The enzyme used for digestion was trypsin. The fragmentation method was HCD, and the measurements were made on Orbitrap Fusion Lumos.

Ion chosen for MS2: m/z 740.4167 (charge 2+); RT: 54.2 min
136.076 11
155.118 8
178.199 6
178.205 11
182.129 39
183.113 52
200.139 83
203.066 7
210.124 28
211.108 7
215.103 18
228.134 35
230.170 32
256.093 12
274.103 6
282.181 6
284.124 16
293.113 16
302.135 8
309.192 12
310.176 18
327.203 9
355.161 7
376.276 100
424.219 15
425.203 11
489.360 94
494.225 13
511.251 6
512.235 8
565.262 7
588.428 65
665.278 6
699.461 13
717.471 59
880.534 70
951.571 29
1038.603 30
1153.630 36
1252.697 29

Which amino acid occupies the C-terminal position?
It is lysine (K).

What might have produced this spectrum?
QVVDSAYEVIK(+229.16) 99%

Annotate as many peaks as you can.
376.28 (y1); 489.36 (y2); 200.14 (a2); 880.53 (y5); 588.43 (y3); 717.47 (y4); 1153.63 (y8); 228.13 (b2); 230.17 (intact tag); 1038.60 (y7); 1252.70 (y9); 951.57 (y6); 210.12 (b2-H2O); 310.18 (b3-NH3); 215.10 (int VD); 284.12 (int VDS-H2O); 293.11 (int YE); 424.22 (b4-H2O); 699.46 (y4-H2O); 309.19 (b3-H2O); 256.09 (int DSA-H2O); 136.08 (imm Y); 425.20 (b4-NH3); 327.20 (b3); 302.14 (int VDS); 512.24 (b5-NH3); 211.11 (b2-NH3); 203.07 (int DS); 511.25 (b5-H2O); 274.10 (int DSA)

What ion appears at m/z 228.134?
Ion b2 is the peak at m/z 228.134: the first 2 residues (QV), charge 1+.

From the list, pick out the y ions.
y1, y2, y3, y4, y5, y6, y7, y8 and y9.